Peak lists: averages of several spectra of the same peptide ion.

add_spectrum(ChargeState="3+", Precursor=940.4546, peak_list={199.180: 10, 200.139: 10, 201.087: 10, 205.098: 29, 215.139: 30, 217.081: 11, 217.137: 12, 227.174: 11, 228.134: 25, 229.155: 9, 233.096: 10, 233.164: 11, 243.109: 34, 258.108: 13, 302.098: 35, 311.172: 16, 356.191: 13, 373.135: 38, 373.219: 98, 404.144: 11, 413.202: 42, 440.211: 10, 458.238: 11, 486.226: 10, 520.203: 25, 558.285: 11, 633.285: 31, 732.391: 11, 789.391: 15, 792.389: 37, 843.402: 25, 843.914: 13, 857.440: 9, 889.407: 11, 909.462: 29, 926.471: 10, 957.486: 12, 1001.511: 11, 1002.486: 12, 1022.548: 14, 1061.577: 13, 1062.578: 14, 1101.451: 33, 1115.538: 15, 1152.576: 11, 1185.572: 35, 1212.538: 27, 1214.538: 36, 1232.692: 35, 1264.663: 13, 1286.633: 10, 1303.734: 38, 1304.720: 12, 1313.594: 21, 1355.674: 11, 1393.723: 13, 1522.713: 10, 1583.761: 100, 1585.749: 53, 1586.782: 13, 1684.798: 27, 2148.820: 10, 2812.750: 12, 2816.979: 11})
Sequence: DGEAFLFGANITPMAVASTHVVCDPTR
ID confidence: probable, 90%
Elemental formula: C123H191N33O39S2
Theoretical neutral mass: 2818.3418 Da
Share of listed intensity explained: 38%
Bonds covered: 10 of 26
Protein match: SsrA-binding protein (smpB, P0A832)
Protein positions: 60-86
Species: Escherichia coli
Order taken from the database: D1-E3, F7-I11, P13-M14, A15-V16, A17-H20, V21-D24, P25-R27
Peaks accounted for:
243.109	internal GAN
258.108	internal GEA
302.098	b3
356.191	y3-NH3
373.135	b4
373.219	y3
520.203	b5
633.285	b6
789.391	y7
792.389	y15++
1185.572	y11
1355.674	y13
1583.761	y15
1684.798	y16

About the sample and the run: The biological source of the sample is Escherichia coli. Precursors were fragmented using HCD.